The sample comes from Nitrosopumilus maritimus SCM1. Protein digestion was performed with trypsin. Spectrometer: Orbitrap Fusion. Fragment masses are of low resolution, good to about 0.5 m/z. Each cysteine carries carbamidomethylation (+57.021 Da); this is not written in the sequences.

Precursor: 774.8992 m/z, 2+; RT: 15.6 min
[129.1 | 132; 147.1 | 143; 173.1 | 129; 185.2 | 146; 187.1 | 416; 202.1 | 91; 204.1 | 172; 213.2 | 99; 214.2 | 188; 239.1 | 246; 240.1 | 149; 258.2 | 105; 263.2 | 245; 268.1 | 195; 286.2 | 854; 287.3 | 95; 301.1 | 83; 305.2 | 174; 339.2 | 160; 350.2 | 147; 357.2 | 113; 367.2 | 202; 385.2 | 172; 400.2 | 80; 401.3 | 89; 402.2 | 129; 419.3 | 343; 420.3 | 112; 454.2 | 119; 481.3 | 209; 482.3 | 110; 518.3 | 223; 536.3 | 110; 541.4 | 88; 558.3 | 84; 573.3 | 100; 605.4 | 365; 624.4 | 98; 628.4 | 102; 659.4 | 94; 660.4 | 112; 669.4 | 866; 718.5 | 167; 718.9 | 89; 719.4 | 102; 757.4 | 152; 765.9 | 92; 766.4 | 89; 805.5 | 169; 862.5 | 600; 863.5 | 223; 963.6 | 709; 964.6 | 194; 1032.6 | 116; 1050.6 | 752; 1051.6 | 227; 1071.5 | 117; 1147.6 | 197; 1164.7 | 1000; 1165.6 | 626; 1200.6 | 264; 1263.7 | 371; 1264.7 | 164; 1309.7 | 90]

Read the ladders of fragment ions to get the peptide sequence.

The precursor at m/z 774.8992, charge 2+, has a neutral mass of 1547.784 Da.

Start at 19.018 (water plus a proton) and follow the y series from the C-terminus:
y1 147.1: +128.1 = K/Q
y2 204.1: +57.0 = G
y3 305.2: +101.1 = T
y4 419.3: +114.1 = N
y5 518.3: +99.0 = V
y6 605.4: +87.1 = S
y7 718.5: +113.1 = L/I
y8 805.5: +87.0 = S
y9 862.5: +57.0 = G
y10 963.6: +101.1 = T
y11 1050.6: +87.0 = S
y12 1164.7: +114.1 = N
y13 1263.7: +99.0 = V
From the last y ion to the whole peptide (MH+): 285.1 = a gap, perhaps E + R, or V + W

b ladder, starting at 1.007 for a proton, read from the N-terminus:
b 187.1: +186.1 = a gap, perhaps W, or A + D, or E + G, or S + V
b 286.2: +99.1 = V
b 385.2: +99.0 = V

From these steps alone: (186.1 Da)VVNSTGSLSVNTG(K/Q). Any L could be I.

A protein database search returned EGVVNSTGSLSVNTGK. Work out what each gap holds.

The gap of 186.1 is EG, calculated 186.064.
Whole peptide: calculated 1547.779 Da, measured 1547.784.

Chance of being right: 0.99
Interpreted peaks: y12 at 1164.7, b7-H2O at 669.4, b3 at 286.2, y11 at 1050.6, y10 at 963.6, y12 isotope at 1165.6, y9 at 862.5, b2 at 187.1, y13 at 1263.7, y6 at 605.4, y4 at 419.3, y11 isotope at 1051.6, y9 isotope at 863.5, y5 at 518.3, b5-H2O at 481.3, b4-H2O at 367.2, y12-NH3 at 1147.6, b3-H2O at 268.1, y10 isotope at 964.6, y3 at 305.2, y2 at 204.1, b4 at 385.2, y8 at 805.5, y7 at 718.5, y13 isotope at 1264.7, y1 at 147.1, y1-H2O at 129.1, y4-NH3 at 402.2, y11-H2O at 1032.6, a4 at 357.2, y4 isotope at 420.3, a3 at 258.2, a7 at 659.4, precursor-H2O++ at 765.9, y4-H2O at 401.3, a6 at 558.3